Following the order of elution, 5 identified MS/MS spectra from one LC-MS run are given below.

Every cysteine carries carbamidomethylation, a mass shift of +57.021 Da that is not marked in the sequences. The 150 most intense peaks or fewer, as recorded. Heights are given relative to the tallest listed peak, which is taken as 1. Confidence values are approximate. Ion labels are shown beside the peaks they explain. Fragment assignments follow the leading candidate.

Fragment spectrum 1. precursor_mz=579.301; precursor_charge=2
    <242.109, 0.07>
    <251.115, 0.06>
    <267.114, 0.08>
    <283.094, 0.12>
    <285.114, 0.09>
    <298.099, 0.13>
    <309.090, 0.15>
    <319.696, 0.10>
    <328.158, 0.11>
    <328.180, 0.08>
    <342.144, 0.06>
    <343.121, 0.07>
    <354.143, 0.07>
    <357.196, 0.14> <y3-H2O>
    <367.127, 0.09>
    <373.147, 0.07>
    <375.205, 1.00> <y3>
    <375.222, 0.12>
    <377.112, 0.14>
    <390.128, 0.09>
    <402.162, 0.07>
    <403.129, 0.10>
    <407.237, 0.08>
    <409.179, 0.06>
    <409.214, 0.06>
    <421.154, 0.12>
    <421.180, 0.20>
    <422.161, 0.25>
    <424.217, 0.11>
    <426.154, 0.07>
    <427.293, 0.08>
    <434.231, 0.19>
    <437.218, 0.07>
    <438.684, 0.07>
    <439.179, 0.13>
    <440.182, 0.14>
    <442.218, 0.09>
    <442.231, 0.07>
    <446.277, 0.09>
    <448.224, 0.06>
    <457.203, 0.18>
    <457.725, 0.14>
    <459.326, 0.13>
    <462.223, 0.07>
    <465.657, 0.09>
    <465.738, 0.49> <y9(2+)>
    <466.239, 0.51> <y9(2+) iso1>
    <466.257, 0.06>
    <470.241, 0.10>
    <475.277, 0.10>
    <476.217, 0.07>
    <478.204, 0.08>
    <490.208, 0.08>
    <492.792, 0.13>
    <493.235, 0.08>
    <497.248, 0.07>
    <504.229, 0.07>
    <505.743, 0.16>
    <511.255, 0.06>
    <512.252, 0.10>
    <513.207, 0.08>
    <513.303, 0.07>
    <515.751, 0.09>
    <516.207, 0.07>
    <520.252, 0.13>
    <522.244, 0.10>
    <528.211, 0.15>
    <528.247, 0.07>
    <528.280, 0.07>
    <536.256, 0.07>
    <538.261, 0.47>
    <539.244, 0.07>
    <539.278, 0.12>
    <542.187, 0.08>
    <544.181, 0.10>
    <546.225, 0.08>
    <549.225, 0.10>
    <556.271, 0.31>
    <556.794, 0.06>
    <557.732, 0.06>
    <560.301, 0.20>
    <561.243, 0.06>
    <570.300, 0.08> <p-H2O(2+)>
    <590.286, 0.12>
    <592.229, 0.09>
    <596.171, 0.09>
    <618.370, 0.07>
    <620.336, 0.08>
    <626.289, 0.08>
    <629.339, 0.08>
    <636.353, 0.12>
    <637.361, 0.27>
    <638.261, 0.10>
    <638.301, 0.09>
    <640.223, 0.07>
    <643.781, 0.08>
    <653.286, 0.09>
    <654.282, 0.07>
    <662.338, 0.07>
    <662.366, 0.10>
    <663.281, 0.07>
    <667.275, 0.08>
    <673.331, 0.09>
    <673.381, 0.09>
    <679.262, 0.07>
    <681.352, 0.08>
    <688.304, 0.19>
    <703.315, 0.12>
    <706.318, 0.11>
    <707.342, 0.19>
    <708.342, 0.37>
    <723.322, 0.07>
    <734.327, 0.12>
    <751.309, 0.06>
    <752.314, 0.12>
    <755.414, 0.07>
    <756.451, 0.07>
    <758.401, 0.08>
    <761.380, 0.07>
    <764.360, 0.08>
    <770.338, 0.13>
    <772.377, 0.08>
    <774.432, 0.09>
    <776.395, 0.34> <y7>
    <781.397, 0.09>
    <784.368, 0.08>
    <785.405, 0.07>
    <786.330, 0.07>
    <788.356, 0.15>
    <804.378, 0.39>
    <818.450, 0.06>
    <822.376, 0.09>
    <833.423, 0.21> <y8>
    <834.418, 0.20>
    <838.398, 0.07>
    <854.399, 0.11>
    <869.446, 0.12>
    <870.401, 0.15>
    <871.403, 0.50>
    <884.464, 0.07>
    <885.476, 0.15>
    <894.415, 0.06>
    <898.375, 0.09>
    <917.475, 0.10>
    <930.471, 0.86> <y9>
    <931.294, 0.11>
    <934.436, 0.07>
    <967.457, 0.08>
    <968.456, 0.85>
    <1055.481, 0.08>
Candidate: LNPGNSTVPMK (high)
Modified residues: none
Cleavages seen: 4 of 10
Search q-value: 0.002
From protein: 2-methoxy-6-polyprenyl-1,4-benzoquinol methylase, mitochondrial (coq5, P87230)
Protein's organism: Schizosaccharomyces pombe
Residues the ladder does not order: L1-N2, N5-V8, P9-K11

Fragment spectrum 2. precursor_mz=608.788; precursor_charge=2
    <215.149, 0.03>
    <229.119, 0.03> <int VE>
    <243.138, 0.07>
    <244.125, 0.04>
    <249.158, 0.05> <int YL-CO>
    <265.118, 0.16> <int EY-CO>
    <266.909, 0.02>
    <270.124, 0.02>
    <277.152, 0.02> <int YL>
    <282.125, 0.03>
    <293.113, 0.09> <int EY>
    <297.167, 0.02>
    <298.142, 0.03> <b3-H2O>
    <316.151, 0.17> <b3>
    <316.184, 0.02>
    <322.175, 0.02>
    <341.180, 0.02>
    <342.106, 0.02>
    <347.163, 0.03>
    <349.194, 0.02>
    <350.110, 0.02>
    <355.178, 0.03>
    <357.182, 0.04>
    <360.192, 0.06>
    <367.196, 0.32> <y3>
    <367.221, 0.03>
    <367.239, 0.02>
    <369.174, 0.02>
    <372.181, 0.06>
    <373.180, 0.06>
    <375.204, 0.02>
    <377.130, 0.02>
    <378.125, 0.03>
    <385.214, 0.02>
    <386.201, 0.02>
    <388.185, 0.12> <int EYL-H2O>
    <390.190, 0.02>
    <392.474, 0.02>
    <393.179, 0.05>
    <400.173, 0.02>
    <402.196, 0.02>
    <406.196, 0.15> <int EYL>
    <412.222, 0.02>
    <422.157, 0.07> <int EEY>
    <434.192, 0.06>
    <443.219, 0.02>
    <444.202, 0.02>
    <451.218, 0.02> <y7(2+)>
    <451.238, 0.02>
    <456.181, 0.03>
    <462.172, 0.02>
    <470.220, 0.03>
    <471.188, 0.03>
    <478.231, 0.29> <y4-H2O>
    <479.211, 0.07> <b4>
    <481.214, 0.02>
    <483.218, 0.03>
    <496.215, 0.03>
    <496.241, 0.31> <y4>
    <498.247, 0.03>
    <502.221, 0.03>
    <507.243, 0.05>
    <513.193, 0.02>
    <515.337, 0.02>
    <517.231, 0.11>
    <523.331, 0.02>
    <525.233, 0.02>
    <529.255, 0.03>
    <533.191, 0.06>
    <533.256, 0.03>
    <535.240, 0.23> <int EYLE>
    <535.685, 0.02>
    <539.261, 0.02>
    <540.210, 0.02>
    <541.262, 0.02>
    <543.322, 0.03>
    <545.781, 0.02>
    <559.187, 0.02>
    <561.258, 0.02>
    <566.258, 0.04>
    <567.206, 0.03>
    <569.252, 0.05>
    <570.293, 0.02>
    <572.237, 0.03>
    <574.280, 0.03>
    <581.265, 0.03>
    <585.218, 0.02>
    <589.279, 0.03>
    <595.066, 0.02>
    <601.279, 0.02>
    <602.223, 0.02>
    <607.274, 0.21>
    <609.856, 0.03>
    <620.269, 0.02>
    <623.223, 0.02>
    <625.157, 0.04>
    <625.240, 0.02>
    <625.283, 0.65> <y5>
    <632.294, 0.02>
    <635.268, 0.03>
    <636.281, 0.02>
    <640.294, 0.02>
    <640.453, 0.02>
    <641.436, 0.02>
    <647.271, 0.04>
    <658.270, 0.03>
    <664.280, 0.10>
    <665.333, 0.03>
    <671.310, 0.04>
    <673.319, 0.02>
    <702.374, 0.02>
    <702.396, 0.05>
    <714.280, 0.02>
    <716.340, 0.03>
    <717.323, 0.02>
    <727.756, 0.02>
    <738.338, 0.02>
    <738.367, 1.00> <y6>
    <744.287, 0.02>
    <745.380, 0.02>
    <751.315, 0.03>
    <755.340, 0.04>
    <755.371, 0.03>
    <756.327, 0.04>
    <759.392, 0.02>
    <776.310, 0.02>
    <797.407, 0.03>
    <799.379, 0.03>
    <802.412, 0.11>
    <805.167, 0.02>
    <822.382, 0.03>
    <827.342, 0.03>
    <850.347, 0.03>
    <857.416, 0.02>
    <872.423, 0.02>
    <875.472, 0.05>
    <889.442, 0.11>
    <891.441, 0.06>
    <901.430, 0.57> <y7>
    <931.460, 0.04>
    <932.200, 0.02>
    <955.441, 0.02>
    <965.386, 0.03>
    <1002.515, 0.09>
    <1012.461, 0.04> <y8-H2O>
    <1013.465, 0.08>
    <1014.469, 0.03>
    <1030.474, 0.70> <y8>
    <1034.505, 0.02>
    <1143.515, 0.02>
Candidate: SVEYLEEYGK (high)
Modified residues: none
Cleavages seen: 6 of 9
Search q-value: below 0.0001
From protein: RuvB-like helicase 2 (rvb2, O94692)
Protein's organism: Schizosaccharomyces pombe
Residues the ladder does not order: S1-V2, Y8-K10

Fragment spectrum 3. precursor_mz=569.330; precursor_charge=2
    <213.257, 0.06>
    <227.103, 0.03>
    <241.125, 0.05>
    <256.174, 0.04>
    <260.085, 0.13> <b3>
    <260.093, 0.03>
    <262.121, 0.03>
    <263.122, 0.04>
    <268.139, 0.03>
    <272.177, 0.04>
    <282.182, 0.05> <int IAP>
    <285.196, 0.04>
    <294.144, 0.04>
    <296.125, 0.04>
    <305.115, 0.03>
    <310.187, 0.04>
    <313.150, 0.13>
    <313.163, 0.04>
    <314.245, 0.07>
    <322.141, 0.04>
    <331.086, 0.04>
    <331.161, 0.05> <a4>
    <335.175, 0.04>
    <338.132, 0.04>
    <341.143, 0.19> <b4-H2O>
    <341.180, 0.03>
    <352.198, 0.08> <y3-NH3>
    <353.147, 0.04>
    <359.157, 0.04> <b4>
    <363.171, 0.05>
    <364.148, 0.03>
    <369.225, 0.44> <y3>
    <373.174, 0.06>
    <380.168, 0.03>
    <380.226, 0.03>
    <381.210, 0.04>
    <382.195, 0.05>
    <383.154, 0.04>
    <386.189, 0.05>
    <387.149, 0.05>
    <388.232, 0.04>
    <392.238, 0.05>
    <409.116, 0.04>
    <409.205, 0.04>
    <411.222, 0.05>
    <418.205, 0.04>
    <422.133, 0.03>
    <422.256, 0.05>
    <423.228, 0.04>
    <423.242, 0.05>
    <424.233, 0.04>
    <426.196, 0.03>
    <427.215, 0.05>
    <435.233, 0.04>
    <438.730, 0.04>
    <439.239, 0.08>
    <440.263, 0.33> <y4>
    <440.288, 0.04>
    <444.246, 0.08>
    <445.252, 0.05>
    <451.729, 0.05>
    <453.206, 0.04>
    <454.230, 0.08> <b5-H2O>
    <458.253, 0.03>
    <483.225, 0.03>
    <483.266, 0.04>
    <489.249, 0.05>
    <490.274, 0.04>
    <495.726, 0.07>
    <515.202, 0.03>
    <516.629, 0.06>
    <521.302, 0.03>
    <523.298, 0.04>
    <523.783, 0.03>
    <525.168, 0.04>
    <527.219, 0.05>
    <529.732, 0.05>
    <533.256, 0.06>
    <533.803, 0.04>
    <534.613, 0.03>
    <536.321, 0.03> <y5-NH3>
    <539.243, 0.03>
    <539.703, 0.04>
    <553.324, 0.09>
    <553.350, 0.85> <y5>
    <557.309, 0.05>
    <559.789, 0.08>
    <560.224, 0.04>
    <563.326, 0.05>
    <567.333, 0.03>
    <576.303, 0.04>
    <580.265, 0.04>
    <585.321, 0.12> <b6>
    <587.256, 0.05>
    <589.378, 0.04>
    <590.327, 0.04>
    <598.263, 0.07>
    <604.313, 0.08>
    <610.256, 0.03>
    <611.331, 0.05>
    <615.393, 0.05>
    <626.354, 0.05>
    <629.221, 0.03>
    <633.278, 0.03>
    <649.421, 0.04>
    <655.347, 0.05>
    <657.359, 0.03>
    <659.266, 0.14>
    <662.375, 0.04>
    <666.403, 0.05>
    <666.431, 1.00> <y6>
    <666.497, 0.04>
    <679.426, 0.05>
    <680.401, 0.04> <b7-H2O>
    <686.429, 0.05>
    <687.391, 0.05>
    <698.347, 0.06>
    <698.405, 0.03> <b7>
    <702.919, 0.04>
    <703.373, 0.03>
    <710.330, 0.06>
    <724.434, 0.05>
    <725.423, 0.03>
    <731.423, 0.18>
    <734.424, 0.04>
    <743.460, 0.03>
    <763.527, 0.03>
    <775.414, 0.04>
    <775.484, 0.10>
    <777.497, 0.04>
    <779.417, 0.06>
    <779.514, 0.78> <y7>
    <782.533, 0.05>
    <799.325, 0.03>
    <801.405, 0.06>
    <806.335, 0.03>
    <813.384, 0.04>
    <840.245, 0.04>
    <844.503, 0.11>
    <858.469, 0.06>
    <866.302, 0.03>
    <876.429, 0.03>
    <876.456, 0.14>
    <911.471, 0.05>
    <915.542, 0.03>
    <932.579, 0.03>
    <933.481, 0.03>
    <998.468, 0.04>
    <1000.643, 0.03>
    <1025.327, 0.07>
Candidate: GDSVILIAPPR (fairly high)
Modified residues: none
Cleavages seen: 6 of 10
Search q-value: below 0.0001
From protein: LSM complex subunit lsm3 (lsm3, Q9Y7M4)
Protein's organism: Schizosaccharomyces pombe
Residues the ladder does not order: G1-S3, P9-R11

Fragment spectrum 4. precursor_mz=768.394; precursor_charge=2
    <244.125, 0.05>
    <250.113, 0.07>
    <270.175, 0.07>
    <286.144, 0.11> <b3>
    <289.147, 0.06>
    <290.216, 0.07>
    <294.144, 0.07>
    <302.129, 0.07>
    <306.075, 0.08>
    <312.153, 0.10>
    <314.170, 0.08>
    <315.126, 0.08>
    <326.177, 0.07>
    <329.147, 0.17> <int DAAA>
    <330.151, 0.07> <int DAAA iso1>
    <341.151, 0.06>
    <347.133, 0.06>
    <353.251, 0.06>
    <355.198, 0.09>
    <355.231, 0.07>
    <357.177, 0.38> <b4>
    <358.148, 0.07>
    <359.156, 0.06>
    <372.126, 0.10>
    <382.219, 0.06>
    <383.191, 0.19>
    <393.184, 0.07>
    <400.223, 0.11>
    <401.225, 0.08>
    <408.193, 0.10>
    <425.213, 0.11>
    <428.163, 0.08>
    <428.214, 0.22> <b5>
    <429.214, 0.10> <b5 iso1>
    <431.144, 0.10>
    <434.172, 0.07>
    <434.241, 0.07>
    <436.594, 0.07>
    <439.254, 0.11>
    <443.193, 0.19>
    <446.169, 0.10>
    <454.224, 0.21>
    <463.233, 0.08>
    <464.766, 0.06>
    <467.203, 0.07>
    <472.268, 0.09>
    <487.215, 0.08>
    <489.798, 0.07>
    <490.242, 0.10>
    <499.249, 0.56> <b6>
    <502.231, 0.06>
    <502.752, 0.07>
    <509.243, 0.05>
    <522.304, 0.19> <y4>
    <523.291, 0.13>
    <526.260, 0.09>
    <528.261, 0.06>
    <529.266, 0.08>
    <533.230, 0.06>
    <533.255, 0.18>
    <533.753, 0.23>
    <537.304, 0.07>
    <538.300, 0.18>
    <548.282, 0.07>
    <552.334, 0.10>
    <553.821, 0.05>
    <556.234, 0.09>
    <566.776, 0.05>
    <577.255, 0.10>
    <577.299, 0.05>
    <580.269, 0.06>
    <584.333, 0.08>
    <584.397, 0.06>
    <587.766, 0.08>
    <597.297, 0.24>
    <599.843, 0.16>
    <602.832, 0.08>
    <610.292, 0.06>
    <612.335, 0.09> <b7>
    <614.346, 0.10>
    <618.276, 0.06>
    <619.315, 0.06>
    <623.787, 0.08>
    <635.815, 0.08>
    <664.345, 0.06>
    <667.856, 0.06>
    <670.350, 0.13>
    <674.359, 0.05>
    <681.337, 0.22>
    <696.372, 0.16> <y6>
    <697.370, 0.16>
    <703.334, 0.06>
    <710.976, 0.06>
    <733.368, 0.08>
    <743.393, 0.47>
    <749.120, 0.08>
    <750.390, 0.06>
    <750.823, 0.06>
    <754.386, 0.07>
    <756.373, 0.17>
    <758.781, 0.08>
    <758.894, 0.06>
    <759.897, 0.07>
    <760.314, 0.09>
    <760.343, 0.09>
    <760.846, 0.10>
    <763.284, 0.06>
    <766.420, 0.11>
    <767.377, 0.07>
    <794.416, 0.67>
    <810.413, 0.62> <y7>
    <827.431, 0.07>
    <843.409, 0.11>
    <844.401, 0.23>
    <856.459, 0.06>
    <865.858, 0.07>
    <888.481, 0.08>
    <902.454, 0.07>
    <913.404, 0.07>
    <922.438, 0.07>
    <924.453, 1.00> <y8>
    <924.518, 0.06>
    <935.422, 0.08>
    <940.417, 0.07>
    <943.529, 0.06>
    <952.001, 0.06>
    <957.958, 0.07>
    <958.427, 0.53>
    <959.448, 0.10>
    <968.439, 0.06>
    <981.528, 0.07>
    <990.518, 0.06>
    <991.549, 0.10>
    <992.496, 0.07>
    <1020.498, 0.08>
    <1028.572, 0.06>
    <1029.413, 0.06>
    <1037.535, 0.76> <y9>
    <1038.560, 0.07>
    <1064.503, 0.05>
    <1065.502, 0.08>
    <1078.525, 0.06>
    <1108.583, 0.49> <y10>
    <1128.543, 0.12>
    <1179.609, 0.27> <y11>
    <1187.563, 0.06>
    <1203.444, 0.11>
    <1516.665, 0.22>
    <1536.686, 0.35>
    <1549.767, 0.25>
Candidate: GLDAAAINNSSSFLR (high)
Modified residues: none
Cleavages seen: 8 of 14
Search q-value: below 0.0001
From protein: TBC domain-containing protein C215.01 (SPBC215.01, O43048)
Protein's organism: Schizosaccharomyces pombe
Residues the ladder does not order: G1-D3, S12-R15
Further peaks fit a co-eluting peptide: SNFGGIDSSMLYSR, 2+, precursor 767.36. Ions: y3 425.213, y4 538.300, y6 756.373, y8 958.427

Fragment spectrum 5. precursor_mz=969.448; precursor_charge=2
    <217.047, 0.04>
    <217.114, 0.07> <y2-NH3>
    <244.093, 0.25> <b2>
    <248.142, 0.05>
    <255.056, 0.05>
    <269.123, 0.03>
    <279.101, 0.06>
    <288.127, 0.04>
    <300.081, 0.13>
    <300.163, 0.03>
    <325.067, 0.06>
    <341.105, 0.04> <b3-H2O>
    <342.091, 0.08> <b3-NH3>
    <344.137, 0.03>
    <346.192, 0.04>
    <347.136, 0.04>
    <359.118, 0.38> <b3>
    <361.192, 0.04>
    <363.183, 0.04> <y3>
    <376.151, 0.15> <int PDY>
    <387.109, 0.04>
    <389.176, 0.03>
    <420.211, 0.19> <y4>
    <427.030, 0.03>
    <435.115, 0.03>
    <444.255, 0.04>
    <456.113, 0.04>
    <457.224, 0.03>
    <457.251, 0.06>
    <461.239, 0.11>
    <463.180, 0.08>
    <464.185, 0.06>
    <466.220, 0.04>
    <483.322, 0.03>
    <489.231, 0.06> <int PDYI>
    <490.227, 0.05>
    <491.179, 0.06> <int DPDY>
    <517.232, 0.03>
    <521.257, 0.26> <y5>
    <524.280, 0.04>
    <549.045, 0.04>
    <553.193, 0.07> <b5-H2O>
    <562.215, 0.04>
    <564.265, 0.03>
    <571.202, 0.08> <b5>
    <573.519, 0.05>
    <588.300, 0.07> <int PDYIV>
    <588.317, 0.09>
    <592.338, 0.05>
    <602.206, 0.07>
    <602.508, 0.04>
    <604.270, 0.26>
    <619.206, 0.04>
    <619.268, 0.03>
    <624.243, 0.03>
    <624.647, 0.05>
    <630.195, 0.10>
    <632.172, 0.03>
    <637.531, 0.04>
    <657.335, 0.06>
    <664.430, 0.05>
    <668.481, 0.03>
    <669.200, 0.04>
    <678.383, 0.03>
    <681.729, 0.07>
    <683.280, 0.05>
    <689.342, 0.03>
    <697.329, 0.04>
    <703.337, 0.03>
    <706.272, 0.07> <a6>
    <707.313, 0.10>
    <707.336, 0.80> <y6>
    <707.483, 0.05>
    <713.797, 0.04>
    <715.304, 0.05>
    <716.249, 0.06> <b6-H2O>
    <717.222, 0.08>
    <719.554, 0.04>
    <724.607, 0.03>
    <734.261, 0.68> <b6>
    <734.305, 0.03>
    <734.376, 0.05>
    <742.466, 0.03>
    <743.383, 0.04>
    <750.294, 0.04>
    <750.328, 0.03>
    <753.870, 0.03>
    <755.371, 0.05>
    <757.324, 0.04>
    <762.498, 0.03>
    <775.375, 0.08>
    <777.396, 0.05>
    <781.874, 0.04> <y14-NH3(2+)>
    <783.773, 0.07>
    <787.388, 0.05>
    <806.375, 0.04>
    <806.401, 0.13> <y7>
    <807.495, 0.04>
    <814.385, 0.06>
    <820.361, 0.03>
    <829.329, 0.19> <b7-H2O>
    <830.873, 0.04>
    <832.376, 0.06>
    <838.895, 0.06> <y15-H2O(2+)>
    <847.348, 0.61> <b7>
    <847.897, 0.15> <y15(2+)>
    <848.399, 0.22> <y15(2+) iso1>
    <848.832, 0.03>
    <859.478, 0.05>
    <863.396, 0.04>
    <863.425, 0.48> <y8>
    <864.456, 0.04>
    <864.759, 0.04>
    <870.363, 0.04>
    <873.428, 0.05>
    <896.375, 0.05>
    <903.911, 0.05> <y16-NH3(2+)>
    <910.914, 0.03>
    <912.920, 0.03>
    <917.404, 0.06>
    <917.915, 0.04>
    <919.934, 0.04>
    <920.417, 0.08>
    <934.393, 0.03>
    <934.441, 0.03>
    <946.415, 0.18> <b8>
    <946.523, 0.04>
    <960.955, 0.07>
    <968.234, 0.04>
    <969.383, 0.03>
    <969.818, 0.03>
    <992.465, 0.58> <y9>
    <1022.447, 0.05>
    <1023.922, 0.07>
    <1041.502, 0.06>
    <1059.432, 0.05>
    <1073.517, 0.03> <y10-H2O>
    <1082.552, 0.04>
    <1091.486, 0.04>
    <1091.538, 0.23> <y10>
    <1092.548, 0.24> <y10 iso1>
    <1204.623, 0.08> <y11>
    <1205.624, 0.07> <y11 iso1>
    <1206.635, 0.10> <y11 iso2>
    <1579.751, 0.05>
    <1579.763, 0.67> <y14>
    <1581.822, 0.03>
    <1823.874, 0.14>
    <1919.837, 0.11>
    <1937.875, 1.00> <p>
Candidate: NEDPDYIVEGVWTGESK (high)
Modified residues: none
Cleavages seen: 12 of 16
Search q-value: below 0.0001
From protein: Oxysterol-binding protein homolog C354.07c (SPBC354.07c, O43021)
Protein's organism: Schizosaccharomyces pombe
Residues the ladder does not order: N1-E2, P4-D5, E15-K17

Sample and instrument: Biological source: Schizosaccharomyces pombe 927. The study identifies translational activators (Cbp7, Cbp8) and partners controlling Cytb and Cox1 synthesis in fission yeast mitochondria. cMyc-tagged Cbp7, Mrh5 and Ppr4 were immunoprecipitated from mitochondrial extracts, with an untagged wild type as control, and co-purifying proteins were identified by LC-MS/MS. The sample: material: mitochondria; extract: anti-cMyc immunoprecipitate. The digestion used trypsin. Data acquired on timsTOF Pro.